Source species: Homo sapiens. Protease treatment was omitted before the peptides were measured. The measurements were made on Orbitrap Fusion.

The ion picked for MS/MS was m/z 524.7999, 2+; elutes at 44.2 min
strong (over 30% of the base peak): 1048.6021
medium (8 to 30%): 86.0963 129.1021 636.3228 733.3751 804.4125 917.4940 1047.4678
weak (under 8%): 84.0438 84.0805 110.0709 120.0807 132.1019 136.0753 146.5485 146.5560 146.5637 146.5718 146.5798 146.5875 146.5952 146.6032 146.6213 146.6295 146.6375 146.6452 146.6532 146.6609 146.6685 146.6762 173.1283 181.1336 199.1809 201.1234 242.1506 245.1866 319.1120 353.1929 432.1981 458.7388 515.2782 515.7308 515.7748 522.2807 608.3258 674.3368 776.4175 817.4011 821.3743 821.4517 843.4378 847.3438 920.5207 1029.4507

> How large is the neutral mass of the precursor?
Multiplying (m/z − 1.00728) by 2 gives a neutral mass of 1047.585 Da.

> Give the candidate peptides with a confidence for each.
RLHDNPALL - confident, 98%

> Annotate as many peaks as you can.
86.0963	immonium L/I
110.0709	immonium H
132.1019	y_1
245.1866	y_2
522.2807	b_4
608.3258	a_5
636.3228	b_5
733.3751	b_6
776.4175	a_7
804.4125	b_7
917.4940	b_8